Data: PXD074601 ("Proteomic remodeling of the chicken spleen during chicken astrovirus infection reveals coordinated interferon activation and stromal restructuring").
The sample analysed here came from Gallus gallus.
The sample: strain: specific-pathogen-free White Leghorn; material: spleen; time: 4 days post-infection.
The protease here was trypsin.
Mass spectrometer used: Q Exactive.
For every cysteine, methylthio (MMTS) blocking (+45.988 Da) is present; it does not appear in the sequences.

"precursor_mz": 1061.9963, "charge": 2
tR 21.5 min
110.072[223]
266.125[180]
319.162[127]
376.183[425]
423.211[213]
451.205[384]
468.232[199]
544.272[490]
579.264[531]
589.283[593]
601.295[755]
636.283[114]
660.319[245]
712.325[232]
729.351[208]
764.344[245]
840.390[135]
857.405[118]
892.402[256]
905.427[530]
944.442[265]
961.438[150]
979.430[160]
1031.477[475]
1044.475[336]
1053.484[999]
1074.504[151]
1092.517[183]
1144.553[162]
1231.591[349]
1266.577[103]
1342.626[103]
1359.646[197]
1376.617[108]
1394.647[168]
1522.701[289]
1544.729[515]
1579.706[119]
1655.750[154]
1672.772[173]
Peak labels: y3 319.162; y4 376.183; y6 544.272; y7 601.295; y8 729.351; y9 857.405; y10 944.442; y11 1031.477; y12 1144.553; y13 1231.591; y14 1359.646; y16 1544.729; y17 1672.772; y18^2+ 905.427; b4 451.205; b5 579.264; b6 636.283; b7 764.344; b8 892.402; b9 979.430; b10 1092.517; b12 1266.577; b13 1394.647; b14 1522.701; b15 1579.706; y8-NH3 712.325; y9-NH3 840.390; y14-NH3 1342.626; y17-NH3 1655.750; b10-H2O 1074.504; b13-H2O 1376.617; a4 423.211; precursor-NH3^2+ 1053.484; int(QH) 266.125; Imm-H 110.072
Candidate: GQQHQGQQSLSSQQGPAGGDK - high
Modifications: none | Molecular formula: C84H135N31O34 | Theoretical neutral mass: 2121.9788 Da | Error: -0.3 ppm | Explained intensity: 87% | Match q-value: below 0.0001 | Protein match: Splicing factor proline and glutamine rich (SFPQ, A0A1D5P8I3) | Species: Gallus gallus | Measured neutral mass: 2121.978 Da